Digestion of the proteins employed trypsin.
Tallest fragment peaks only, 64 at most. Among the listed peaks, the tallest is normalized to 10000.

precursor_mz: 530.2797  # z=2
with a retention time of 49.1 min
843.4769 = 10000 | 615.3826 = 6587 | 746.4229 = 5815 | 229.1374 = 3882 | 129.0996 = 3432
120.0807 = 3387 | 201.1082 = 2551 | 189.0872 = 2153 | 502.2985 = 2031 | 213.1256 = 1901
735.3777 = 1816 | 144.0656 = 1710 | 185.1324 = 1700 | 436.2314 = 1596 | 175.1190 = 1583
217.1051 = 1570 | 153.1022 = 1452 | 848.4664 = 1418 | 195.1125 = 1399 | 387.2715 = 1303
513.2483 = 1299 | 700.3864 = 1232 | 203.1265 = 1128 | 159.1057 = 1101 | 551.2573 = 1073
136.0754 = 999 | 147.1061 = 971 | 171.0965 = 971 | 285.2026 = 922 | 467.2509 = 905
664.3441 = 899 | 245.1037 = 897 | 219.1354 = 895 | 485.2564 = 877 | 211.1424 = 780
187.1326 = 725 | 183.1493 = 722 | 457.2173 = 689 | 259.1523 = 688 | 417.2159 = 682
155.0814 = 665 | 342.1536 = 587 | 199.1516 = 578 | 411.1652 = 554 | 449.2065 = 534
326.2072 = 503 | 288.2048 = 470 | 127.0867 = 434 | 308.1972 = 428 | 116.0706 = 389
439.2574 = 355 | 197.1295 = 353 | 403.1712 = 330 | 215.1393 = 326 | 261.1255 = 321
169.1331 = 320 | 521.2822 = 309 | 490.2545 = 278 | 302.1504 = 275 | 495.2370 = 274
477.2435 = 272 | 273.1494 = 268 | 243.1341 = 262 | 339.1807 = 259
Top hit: DTPMLDVLR
ID confidence: 99%
Competing matches: none
PTMs: none
Elemental formula: C45H78N12O15S
Matched intensity: 36%
Bonds covered: 7 of 8
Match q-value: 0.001
Residues whose order the peaks leave open: D1-T2
Assignments: 175.12 [y1], 288.20 [y2], 387.27 [y3], 502.30 [y4], 615.38 [y5], 308.20 [y5²⁺], 746.42 [y6], 843.48 [y7], 189.09 [a2]